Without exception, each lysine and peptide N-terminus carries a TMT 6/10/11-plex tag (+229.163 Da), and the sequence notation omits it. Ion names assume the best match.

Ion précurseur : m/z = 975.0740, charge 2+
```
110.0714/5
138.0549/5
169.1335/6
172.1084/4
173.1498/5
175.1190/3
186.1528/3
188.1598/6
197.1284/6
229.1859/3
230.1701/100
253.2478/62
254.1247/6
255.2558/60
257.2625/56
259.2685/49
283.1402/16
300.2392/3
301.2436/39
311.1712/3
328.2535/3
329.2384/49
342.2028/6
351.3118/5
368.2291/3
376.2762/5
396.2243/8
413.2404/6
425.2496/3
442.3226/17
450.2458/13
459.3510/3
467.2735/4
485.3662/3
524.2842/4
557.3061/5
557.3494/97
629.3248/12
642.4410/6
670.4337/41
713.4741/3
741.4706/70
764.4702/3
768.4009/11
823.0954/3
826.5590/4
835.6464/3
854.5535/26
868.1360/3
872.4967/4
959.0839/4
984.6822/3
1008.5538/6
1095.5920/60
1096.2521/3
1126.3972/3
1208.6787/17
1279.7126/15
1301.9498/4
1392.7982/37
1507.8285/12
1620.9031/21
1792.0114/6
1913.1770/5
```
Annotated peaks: 629.3248 [y6], 1095.5920 [y10], 1208.6787 [y11], 1279.7126 [y12], 1392.7982 [y13], 1507.8285 [y14], 1620.9031 [y15], 329.2384 [b1], 442.3226 [b2], 557.3494 [b3], 670.4337 [b4], 741.4706 [b5], 854.5535 [b6], 768.4009 [y7-NH3], 301.2436 [a1], 642.4410 [a4], 713.4741 [a5], 826.5590 [a6], 169.1335 [int(PV-CO)], 197.1284 [int(PV)], 283.1402 [int(PGQ)], 311.1712 [int(PVN)], 342.2028 [int(LDL)], 396.2243 [int(PGQL)], 413.2404 [int(LDLA)], 467.2735 [int(PVNR)], 524.2842 [int(PGQLQ)], 230.1701 [tag ion]
Likeliest peptide: VLDLAIPVNRPGQLQS 0.50; VLDLAIPVNRPGQIQS 0.50
The I/L forms fit the peaks equally well.
Neutral mass: 1948.133 Da

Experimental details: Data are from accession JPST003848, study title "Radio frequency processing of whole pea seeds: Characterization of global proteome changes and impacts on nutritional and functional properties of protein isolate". The sample was taken from Lathyrus oleraceus subsp. oleraceus. The sample: material: seed protein isolate. Protein cleavage by trypsin. Instrument: Q Exactive.